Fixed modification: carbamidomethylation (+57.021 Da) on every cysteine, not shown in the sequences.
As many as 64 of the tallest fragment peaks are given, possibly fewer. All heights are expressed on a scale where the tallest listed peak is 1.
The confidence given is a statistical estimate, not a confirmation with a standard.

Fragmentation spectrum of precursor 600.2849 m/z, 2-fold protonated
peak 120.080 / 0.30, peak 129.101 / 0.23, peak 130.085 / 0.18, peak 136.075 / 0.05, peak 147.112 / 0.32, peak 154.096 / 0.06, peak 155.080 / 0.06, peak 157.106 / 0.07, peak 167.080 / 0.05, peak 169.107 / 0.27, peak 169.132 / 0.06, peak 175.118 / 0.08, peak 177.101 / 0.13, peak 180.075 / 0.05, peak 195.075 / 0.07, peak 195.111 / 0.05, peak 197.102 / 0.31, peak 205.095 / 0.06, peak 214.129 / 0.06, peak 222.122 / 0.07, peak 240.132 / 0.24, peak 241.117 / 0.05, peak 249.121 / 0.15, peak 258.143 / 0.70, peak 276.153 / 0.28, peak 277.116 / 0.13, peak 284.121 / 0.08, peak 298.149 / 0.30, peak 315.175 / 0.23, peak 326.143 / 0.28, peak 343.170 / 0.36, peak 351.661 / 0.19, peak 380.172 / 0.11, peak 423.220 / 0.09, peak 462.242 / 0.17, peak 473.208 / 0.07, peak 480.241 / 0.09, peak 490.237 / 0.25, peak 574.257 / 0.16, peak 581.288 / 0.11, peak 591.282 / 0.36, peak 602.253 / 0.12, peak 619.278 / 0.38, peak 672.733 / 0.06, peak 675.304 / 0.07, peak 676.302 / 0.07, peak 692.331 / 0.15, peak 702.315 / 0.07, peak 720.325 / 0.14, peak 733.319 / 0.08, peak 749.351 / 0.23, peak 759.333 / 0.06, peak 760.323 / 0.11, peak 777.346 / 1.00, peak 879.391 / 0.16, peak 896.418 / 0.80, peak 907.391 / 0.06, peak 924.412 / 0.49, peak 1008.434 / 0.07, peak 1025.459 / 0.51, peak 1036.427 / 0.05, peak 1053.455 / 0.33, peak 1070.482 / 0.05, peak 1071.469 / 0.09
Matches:
1) RGEFETGFEK: near certain
Modified residues: none
Calculated mass: 1198.5619 Da
Explained intensity: 80%
Backbone bonds with an ion: 8 of 9
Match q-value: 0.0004
Observed mass: 1198.555 Da
Fragment matches: 120.080: imm. F; 129.101: y1-H2O; 130.085: y1-NH3; 147.112: y1; 177.101: internal GF-CO; 197.102: b2-NH3; 205.095: internal GF; 214.129: b2; 249.121: internal EF-CO; 258.143: y2-H2O; 276.153: y2; 277.116: internal EF; 315.175: a3; 326.143: b3-NH3; 343.170: b3; 351.661: b6-H2O++; 380.172: b7-H2O++; 423.220: y3; 462.242: a4; 473.208: b4-NH3; 480.241: y4; 490.237: b4; 581.288: y5; 591.282: parent-H2O++; 602.253: b5-NH3; 619.278: b5; 692.331: a6; 702.315: b6-H2O; 720.325: b6; 749.351: a7; 759.333: b7-H2O; 760.323: b7-NH3; 777.346: b7; 896.418: a8; 907.391: b8-NH3; 924.412: b8; 1025.459: a9; 1036.427: b9-NH3; 1053.455: b9

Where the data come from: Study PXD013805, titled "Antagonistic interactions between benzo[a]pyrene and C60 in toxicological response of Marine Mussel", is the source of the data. Organism: Mytilus galloprovincialis. Recorded for this sample: material: digestive gland. Cleaved with trypsin. These spectra were measured on LTQ Orbitrap Velos.